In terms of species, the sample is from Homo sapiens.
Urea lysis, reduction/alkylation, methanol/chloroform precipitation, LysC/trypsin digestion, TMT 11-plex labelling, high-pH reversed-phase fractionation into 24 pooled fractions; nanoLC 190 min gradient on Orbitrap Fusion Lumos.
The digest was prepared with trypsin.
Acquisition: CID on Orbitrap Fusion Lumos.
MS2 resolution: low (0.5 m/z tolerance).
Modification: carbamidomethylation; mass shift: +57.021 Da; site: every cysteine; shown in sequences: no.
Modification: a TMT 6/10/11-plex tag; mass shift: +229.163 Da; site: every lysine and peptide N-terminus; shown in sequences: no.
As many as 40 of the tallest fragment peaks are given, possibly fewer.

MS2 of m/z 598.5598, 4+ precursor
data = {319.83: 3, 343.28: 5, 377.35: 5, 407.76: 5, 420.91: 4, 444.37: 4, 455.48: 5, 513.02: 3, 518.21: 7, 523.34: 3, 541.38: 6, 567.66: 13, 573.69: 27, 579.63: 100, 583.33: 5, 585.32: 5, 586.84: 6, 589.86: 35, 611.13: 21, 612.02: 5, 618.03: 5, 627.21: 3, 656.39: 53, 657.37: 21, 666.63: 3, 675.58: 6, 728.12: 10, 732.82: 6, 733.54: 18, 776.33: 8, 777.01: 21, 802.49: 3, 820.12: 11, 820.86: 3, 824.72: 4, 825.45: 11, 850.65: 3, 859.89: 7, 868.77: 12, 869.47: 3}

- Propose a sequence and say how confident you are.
  LPTDPSSDEPVFHISHIDR (prob. 99%)

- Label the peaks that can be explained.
  343.28 b1, 541.38 b3, 579.63 y15^3, 611.13 y10^2, 627.21 y5, 656.39 b4, 657.37 b4 isotope, 732.82 y12^2, 776.33 y13^2, 820.12 y14^2, 868.77 y15^2